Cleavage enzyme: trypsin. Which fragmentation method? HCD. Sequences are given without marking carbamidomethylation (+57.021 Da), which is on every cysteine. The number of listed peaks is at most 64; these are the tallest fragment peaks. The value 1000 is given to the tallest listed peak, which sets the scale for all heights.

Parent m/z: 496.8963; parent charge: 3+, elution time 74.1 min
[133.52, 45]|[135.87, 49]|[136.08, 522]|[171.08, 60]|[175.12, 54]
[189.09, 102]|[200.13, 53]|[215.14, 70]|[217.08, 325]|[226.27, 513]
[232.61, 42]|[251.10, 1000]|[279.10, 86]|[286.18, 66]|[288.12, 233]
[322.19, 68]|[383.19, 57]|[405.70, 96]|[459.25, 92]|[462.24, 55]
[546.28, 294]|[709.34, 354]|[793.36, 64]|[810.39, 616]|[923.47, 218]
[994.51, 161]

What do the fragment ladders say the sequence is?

Taking the precursor at m/z 496.8963 with its charge of 3+, we get a neutral mass of 1487.667 Da.

From a start of water plus a proton (19.018), the y ions read from the C-terminal end:
y1 175.12: +156.10 = R
y2 322.19: +147.07 = F
y3 459.25: +137.06 = H
y4 546.28: +87.03 = S
y5 709.34: +163.06 = Y
y6 810.39: +101.05 = T
y7 923.47: +113.08 = L/I
y8 994.51: +71.04 = A
Interval from the last y ion to the full peptide (MH+): 494.16 = residues left unassigned

From these steps alone: (494.16 Da)ALTYSHFR. L is written for L/I.

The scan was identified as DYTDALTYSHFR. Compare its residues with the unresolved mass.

The gap of 494.16 is DYTD, calculated 494.165.
The whole peptide comes to 1487.668 Da, against 1487.667 measured.

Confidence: 0.99
Peak assignments:
y1: 175.12
y2: 322.19
y3: 459.25
y4: 546.28
y5: 709.34
y6: 810.39
y6 2+: 405.70
y7: 923.47
y7 2+: 462.24
y8: 994.51
b2: 279.10
y6-NH3: 793.36
a2: 251.10
internal-TD-CO: 189.09
internal-LT: 215.14
internal-TD: 217.08
internal-ALT: 286.18
internal-TDA: 288.12
imm. Y: 136.08